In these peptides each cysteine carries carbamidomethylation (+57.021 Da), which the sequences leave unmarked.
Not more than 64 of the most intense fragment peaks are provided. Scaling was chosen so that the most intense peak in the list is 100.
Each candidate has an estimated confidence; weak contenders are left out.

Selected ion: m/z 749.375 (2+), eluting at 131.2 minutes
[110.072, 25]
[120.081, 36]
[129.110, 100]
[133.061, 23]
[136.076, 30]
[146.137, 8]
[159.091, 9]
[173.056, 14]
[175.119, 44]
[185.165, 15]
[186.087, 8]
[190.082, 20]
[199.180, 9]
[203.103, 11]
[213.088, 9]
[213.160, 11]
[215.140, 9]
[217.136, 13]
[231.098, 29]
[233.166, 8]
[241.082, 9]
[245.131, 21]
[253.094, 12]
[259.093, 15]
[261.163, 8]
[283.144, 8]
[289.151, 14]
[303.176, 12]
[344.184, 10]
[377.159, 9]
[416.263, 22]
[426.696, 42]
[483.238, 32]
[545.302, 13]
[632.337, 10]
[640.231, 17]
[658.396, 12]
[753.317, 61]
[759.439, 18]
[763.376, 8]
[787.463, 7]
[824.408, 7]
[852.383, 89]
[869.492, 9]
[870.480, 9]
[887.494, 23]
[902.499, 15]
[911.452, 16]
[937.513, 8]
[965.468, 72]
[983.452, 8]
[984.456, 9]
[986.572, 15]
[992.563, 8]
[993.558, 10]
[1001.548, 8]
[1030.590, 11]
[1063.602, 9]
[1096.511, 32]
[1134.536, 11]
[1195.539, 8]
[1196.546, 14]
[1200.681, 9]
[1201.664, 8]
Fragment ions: 110.072 Imm-H, 133.061 y1, 173.056 y2-NH3, 190.082 y2, 253.094 b2, 289.151 y3, 377.159 b7(2+), 426.696 b8(2+), 483.238 b9(2+), 640.231 b6, 753.317 b7, 852.383 b8, 965.468 b9, 1096.511 b10
Top candidate: DHADSNIVIMLVGN, secure
Modified residues: none
Molecular formula: C63H104N18O22S
Monoisotopic mass: 1496.7293 Da
Intensity explained: 38%
Bond coverage: 9 of 13
Neutral mass: 1496.735 Da
Termini: one end was not made by the enzyme
Residues whose order the peaks leave open: D1-H2, A3-N6

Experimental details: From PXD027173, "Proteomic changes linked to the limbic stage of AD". This sample is of Homo sapiens origin. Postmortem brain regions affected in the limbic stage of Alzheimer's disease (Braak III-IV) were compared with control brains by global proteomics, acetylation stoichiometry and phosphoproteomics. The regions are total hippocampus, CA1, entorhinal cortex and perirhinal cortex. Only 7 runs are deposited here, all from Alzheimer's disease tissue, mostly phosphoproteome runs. Experimental condition: material: brain tissue, entorhinal cortex; clinical group: Alzheimer's disease (Braak stage III-IV); extract: NAS-d3 chemical acetylation, unenriched peptides (global proteome and acetylome). Protease for the digest: trypsin. Fragment spectra were generated by HCD and measured on Q Exactive HF.